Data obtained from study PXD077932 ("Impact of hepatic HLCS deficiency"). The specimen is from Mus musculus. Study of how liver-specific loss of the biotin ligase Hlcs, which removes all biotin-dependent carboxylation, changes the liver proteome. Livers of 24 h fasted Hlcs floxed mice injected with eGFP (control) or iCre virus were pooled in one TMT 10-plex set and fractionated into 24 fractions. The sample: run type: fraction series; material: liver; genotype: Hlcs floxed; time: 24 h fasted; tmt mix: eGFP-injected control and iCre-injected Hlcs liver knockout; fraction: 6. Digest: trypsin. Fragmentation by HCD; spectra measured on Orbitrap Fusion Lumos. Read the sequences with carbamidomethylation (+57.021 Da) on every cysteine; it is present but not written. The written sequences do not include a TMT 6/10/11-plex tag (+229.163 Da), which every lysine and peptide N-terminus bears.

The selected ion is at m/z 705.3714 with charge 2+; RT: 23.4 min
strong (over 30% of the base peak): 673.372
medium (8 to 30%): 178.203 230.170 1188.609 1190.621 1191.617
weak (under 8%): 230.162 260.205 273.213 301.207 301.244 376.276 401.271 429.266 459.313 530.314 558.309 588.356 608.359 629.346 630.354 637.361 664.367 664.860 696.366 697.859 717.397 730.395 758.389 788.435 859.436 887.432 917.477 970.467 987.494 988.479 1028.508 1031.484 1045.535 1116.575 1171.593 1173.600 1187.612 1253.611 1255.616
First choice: AQEAEEM[Oxidation]K
Chance of being right: 0.99
PTMs: oxidation on M7
Precursor error: +0.6 ppm
Share of listed intensity explained: 67%
Cleavages seen: 7 of 7
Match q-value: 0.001
Protein's organism: Mus musculus
Labelled peaks:
mz,ion
376.276,y1
301.207,b1
429.266,b2
558.309,b3
629.346,b4
758.389,b5
887.432,b6
459.313,y2-CH4SO
588.356,y3-CH4SO
717.397,y4-CH4SO
788.435,y5-CH4SO
917.477,y6-CH4SO
1045.535,y7-CH4SO
970.467,b7-CH4SO
273.213,a1
401.271,a2
530.314,a3
730.395,a5
859.436,a6
673.372,parent-CH4SO^2
696.366,parent-H2O^2
230.170,tag ion